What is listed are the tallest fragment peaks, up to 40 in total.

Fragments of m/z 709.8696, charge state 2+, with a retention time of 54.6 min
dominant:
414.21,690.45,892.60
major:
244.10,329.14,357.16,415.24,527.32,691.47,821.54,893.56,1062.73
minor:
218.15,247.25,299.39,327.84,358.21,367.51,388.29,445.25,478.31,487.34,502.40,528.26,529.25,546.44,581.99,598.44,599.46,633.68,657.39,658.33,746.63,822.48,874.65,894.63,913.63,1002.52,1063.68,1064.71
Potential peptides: {"(carb)-AEIGIAMGSGTAVAK": 0.90}
Elemental formula: C59H103N17O21S; Error: +0.8 ppm; Explained intensity: 79%; Observed mass: 1417.725 Da; Order not shown by the fragments: A1-E2, G8-S9, G10-T11, A12-V13, A14-K15
Identified fragments: b4 at 414.21; y10 at 892.60; y8 at 690.45; b3 at 357.16; b2 at 244.10; b5 at 527.32; y12 at 1062.73; y9 at 821.54; y10 isotope at 893.56; y8 isotope at 691.47; b4 isotope at 415.24; a3 at 329.14; y9 isotope at 822.48; b6 at 598.44; y12 isotope at 1063.68; y6 at 546.44; b3 isotope at 358.21; b5 isotope at 528.26; y2 at 218.15; y4 at 388.29; b6 isotope at 599.46; y3-H2O at 299.39

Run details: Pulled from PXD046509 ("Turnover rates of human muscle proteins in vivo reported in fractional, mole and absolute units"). Species of origin: Homo sapiens. Sample conditions: material: vastus lateralis muscle; clinical group: healthy, physically active; treatment: daily deuterium oxide (D2O) intake; time: day 8 of D2O intake. The digestion used trypsin. Mass spectrometer: Q Exactive HF. Fragmentation method: HCD. Expect fragment mass errors of up to 0.5 m/z.